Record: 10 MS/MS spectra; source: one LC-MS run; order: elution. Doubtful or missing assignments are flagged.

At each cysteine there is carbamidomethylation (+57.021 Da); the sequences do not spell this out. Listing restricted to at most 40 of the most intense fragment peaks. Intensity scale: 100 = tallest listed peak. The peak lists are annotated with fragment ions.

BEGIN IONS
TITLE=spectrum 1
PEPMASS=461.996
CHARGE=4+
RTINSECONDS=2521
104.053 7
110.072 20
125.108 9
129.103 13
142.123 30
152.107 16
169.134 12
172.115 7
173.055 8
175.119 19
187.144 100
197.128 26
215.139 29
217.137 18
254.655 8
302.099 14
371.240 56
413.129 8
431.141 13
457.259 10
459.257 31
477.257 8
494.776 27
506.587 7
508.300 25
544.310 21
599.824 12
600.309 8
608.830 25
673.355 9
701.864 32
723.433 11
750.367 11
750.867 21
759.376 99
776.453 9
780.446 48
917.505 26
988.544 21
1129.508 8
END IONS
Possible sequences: no peptide assigned

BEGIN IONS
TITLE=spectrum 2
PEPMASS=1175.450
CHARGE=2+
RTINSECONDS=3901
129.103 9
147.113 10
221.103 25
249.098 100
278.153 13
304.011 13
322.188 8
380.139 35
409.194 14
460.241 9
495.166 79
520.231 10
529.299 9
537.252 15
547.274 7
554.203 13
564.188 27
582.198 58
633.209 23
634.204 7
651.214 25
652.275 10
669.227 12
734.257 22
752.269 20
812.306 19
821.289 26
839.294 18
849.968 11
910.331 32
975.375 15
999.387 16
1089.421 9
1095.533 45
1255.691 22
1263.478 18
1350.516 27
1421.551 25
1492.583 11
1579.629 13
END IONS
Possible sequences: no confident match

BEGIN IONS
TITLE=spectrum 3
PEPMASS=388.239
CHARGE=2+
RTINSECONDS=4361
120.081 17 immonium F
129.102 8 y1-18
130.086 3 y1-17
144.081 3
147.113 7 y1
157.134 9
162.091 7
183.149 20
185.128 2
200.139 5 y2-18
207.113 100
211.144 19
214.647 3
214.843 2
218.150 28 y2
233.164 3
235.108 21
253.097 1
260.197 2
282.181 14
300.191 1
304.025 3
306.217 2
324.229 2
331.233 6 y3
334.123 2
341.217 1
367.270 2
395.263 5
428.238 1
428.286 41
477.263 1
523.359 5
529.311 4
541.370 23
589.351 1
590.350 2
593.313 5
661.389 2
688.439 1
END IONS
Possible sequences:
1) LSPFLAK, 30%
2) LSFPLAK, 10%

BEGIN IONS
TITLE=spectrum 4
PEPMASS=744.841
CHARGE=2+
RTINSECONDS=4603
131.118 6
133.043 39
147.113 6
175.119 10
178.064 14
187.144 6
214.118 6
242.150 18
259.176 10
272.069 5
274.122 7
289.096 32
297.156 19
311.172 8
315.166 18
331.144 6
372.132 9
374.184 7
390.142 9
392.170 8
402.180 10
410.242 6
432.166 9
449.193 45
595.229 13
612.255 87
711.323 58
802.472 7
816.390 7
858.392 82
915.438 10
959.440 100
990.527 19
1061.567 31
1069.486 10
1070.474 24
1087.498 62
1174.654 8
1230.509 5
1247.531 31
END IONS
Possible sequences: no confident match

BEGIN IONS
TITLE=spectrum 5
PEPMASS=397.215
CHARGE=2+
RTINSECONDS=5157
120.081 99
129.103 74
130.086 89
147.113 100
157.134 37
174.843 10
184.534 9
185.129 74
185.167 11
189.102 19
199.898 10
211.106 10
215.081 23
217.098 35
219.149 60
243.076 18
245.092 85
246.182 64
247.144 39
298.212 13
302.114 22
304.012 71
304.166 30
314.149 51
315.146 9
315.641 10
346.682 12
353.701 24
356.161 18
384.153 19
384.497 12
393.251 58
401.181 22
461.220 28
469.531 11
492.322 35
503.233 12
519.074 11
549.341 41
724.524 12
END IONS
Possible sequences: none found

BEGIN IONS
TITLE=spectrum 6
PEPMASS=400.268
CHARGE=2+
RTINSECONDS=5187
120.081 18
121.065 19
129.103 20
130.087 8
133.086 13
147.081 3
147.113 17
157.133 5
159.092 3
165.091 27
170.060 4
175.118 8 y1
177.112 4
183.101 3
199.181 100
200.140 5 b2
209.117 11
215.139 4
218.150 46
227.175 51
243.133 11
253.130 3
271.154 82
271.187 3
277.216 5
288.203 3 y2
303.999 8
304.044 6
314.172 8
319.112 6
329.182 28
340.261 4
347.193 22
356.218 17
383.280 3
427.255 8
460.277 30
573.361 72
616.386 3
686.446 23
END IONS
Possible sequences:
1) KAVGRLR, 35%

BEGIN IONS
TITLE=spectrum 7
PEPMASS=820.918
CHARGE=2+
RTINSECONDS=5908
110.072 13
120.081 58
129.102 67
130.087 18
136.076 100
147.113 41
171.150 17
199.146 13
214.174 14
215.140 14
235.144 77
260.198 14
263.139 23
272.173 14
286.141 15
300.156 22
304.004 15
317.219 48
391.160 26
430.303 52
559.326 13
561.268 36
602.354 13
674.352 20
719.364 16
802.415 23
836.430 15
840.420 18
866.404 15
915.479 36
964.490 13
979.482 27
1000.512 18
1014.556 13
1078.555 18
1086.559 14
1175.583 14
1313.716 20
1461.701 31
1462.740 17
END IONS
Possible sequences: not identified

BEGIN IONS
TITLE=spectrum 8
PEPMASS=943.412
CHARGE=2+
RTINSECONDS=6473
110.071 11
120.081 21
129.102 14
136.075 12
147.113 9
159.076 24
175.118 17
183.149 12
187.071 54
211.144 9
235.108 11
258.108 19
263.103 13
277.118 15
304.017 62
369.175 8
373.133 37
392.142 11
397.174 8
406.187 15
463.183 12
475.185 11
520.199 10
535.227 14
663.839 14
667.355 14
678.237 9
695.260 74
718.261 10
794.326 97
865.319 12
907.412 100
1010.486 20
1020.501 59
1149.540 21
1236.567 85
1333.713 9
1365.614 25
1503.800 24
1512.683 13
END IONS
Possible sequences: no peptide assigned

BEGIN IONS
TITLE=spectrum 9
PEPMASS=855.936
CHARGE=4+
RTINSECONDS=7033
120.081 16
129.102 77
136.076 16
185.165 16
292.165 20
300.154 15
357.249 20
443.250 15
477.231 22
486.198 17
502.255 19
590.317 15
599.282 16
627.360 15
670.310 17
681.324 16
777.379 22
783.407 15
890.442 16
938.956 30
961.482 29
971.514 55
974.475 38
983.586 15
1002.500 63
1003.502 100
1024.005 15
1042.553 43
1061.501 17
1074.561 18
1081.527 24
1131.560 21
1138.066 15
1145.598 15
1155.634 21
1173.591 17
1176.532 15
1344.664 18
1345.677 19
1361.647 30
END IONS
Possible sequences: none found

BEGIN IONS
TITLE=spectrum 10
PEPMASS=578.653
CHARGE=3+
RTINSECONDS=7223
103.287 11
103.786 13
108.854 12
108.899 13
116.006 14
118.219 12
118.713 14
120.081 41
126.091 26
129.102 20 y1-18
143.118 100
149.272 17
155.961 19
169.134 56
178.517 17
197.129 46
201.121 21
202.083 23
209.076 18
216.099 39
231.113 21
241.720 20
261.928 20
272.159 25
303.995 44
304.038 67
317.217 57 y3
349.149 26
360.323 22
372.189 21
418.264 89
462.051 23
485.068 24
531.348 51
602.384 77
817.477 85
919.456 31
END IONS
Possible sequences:
1) KSVKIHTQSYMNAVK, 40%

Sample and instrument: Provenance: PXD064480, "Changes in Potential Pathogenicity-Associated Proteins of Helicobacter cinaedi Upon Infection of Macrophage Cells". The sample was taken from Helicobacter cinaedi CCUG 18818 = ATCC BAA-847. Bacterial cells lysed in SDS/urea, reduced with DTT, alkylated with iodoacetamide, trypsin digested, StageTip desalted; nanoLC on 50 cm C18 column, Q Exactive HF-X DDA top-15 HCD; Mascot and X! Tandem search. Enzyme used for proteolysis: trypsin.